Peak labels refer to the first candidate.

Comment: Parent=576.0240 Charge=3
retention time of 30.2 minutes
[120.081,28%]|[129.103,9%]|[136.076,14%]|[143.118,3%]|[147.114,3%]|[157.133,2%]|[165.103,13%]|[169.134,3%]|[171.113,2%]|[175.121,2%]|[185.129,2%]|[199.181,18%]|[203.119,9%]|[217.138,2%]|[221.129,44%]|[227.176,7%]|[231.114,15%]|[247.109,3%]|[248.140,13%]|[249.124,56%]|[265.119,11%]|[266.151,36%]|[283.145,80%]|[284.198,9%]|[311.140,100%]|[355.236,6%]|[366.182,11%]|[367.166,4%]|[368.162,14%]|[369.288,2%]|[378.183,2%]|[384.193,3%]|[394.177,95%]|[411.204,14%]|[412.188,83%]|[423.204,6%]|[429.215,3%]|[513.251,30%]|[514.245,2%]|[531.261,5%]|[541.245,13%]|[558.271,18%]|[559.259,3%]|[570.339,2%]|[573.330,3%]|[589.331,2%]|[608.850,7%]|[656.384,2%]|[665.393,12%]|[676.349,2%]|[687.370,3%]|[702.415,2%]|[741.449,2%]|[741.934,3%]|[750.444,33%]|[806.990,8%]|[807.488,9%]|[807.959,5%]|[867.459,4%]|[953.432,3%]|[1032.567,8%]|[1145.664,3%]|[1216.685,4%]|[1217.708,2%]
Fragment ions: 147.114 y1 +K | 589.331 y5 | 702.415 y6 +I | 1032.567 y9 +SDK | 1145.664 y10 +I | 573.330 y10²⁺ | 1216.685 y11 +A | 608.850 y11²⁺ | 665.393 y12²⁺ +I | 750.444 y14²⁺ +GI | 806.990 y15²⁺ +L | 227.176 b2 +IL | 284.198 b3 +G | 129.103 y1-H2O | 656.384 y12-H2O²⁺ | 741.934 y14-NH3²⁺ | 199.181 a2 | 807.488 y15²⁺ isotope
Call: ILGIIAISDKIKENAK (toss-up); alternatively IIGIIAISDKIKENAK (long shot)
The I/L forms fit the peaks equally well.
Measured neutral mass: 1725.050 Da

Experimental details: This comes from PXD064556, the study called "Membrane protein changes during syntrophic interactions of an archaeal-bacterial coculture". Species listed for the study: Nitratidesulfovibrio vulgaris str. Hildenborough and Methanococcus maripaludis S2. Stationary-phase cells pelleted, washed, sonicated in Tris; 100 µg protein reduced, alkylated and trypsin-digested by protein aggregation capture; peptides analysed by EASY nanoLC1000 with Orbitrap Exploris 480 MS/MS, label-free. Recorded for this sample: treatment: monoculture; material: whole cells; medium: CCMA medium, anaerobic, 37 °C; time: stationary phase. Digestion of the proteins employed trypsin. Spectra were acquired by HCD fragmentation; the instrument was Orbitrap Exploris 480.